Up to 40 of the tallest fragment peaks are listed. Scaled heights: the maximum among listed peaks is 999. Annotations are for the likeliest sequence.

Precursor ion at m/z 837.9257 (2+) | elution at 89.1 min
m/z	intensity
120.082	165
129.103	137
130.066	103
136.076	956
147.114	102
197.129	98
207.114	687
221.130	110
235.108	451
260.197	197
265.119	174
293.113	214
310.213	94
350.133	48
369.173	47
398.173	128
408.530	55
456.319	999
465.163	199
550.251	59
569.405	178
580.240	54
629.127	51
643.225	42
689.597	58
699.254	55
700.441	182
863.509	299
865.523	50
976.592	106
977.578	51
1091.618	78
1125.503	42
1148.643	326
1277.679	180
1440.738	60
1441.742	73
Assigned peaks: 120.082 [F immonium], 129.103 [y1-18], 136.076 [Y immonium], 147.114 [y1], 197.129 [int PV], 207.114 [a2], 235.108 [b2], 260.197 [y2], 265.119 [int YE-28], 293.113 [int YE], 310.213 [int LPV], 350.133 [int YEG], 398.173 [b3], 456.319 [y4], 465.163 [int YEGD], 569.405 [y5], 699.254 [b6], 700.441 [y6], 863.509 [y7], 976.592 [y8], 1091.618 [y9], 1148.643 [y10], 1277.679 [y11], 1440.738 [y12], 1441.742 [y12 M+1]
Top hit: SFYEGDIYMLPVLK 0.99
Modifications: none
Chemical formula: C80H119N15O22S
Theoretical neutral mass: 1673.8375 Da
Precursor mass error: -0.4 ppm
Intensity explained: 90%
Bonds covered: 11 of 13
Species: Plasmodium falciparum
Residues whose order the peaks leave open: S1-F2, P11-V12

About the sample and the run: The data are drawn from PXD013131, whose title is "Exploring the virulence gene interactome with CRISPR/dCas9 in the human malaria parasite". Origin (species): Plasmodium falciparum 3D7. The sample: strain: 3D7. Enzyme: trypsin. Instrument used: Q Exactive HF-X. Fragmentation used: HCD.